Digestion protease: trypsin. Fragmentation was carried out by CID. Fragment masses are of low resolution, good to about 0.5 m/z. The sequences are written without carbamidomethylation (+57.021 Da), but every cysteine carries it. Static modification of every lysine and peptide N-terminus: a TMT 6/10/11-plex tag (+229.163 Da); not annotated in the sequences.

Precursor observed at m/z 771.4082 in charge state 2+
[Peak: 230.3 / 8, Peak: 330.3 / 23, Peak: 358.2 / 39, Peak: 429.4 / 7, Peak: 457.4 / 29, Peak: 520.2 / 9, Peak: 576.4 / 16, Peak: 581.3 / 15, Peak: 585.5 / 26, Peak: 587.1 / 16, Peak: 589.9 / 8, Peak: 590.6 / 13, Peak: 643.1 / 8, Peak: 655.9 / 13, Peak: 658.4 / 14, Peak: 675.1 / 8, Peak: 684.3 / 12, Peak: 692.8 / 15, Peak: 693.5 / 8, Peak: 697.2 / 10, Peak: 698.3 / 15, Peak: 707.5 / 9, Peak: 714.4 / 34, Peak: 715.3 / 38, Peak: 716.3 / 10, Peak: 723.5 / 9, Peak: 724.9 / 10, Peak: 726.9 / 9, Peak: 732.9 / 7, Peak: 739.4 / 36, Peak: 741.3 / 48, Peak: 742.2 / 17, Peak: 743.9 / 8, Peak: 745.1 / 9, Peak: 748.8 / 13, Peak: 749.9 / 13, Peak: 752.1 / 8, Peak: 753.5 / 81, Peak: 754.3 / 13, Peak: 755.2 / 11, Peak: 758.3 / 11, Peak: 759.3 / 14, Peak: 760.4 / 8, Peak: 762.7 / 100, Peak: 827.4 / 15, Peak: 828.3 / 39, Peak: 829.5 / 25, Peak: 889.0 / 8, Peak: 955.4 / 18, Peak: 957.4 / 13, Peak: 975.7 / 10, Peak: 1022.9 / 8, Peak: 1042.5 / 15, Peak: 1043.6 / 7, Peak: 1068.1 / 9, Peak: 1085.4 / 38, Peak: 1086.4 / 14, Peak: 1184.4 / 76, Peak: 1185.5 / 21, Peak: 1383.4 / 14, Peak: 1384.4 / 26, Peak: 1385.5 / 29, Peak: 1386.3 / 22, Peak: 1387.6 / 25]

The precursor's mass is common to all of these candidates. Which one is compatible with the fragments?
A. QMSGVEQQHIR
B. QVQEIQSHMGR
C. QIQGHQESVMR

B (QVQEIQSHMGR).

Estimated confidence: 0.99
Marked peaks: 587.1 [y5], 715.3 [y6 +Q], 828.3 [y7 +I], 957.4 [y8 +E], 1085.4 [y9 +Q], 1184.4 [y10 +V], 358.2 [b1 +Q], 457.4 [b2 +V], 585.5 [b3 +Q], 714.4 [b4 +E], 827.4 [b5 +I], 955.4 [b6 +Q], 1042.5 [b7 +S], 655.9 [b9++ +HM], 698.3 [y6-NH3], 330.3 [a1], 429.4 [a2], 697.2 [b4-NH3 or y6-H2O], 762.7 [precursor-H2O++], 716.3 [y6 isotope], 1043.6 [b7 isotope], 1086.4 [y9 isotope], 1185.5 [y10 isotope]